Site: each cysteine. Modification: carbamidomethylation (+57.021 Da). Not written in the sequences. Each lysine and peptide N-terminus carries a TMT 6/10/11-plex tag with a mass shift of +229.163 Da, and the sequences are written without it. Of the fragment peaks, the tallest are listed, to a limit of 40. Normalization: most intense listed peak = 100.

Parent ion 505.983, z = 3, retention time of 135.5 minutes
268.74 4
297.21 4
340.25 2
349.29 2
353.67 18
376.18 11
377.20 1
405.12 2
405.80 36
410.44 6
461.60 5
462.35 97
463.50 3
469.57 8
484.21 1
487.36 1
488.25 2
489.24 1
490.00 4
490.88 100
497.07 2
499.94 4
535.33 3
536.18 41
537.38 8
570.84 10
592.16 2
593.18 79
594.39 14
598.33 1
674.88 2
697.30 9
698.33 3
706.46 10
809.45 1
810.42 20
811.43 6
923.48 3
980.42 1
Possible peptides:
* GIPTVLIGCK [99%]
Bond coverage: 6 of 9
Species: Mus musculus
Observed mass: 1514.927 Da
Interpreted peaks: 268.74 is y2^2, 297.21 is y3^2, 340.25 is b5-H2O^2, 353.67 is y4^2, 376.18 is y1, 377.20 is y1 iso1, 405.80 is b6^2, 410.44 is y5^2, 462.35 is b7^2, 490.88 is b8^2, 497.07 is b3, 499.94 is precursor-H2O^3, 536.18 is y2, 537.38 is y2 iso1, 570.84 is b9^2, 593.18 is y3, 697.30 is b5, 698.33 is b5 iso1, 706.46 is y4, 810.42 is b6, 811.43 is b6 iso1, 923.48 is b7

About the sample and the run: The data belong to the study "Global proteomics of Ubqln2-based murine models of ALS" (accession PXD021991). Species in the dataset: Homo sapiens and Mus musculus. Conditions of this sample: material: hippocampus; tmt channels: Ubqln2 knockout and wild type littermates mixed; method: TMT10-plex SPS-MS3, Orbitrap Fusion; fraction: 9. Protease for the digest: trypsin. Fragmented using CID. MS2 resolution: low (0.5 m/z tolerance).